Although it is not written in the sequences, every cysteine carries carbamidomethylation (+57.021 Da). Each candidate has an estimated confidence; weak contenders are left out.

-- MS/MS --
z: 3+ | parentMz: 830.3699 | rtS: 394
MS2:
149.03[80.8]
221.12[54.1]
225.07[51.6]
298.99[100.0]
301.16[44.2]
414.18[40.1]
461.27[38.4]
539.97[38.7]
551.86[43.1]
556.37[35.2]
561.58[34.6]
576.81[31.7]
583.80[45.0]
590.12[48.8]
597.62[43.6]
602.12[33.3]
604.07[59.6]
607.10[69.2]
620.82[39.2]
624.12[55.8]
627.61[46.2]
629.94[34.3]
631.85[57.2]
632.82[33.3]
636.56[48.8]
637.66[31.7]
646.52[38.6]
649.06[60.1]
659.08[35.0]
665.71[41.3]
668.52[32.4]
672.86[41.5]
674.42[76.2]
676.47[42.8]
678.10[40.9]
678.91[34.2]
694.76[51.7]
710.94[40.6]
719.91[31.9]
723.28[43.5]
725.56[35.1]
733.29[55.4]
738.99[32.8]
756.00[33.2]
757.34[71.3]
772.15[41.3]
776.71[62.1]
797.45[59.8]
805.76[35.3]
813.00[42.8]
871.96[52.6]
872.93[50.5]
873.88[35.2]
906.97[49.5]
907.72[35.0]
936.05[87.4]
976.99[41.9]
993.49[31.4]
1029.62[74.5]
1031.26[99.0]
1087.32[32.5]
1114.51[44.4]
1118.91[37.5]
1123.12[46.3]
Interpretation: SGTANSTGAN(deam)DAGSGSSPGASGKGHEAR, 25% / SGTAN(deam)STGANDAGSGSSPGASGKGHEAR, 5%
The site of the modification is ambiguous.
Fragment annotation (first sequence): 936.05 is y21++; 757.34 is y17++; 871.96 is y19++; 1087.32 is y24++

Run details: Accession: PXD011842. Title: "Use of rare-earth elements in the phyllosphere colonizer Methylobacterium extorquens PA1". Sample origin: Methylorubrum extorquens PA1. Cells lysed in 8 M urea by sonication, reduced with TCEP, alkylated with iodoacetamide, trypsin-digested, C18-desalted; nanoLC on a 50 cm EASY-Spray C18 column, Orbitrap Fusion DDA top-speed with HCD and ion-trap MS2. Recorded for this sample: strain: PA1; material: bacterial cells; setting: in planta (Arabidopsis thaliana phyllosphere). Digested with trypsin. Data were collected with HCD fragmentation on Orbitrap Fusion. Low-resolution MS/MS; allow 0.5 m/z on fragment masses.